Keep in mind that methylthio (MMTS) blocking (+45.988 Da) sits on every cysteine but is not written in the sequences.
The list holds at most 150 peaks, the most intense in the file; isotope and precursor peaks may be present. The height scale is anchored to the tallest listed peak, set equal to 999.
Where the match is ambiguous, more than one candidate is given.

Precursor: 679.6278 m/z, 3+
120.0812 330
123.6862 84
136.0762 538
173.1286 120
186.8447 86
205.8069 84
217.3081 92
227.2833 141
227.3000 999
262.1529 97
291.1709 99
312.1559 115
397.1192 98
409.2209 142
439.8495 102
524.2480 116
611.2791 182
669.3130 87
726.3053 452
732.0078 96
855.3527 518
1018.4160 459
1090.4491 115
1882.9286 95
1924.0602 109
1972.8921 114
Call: EEVESLFNAYEDSDFSR
Match confidence: 90%
Modifications: none
Theoretical neutral mass: 2035.8647 Da
Precursor error: -1.5 ppm
Share of listed intensity explained: 53%
Neutral mass: 2035.862 Da
Residues whose order the peaks leave open: E1-A9, S16-R17
Marked peaks: 262.1529 -> y2; 409.2209 -> y3; 524.2480 -> y4; 611.2791 -> y5; 726.3053 -> y6; 855.3527 -> y7; 1018.4160 -> y8; 669.3130 -> b6-H2O; 120.0812 -> Imm-F; 136.0762 -> Imm-Y

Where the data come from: The sample comes from Arabidopsis thaliana. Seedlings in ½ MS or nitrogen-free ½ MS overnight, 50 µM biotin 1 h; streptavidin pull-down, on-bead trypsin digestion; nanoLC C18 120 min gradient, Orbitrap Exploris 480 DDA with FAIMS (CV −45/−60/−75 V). Recorded for this sample: strain: Col-0; material: seedlings, 7-day-old; extract: streptavidin pull-down of biotinylated proteins, on-bead trypsin digest. enzyme=trypsin. The fragmentation method was HCD, and the measurements were made on Orbitrap Exploris 480.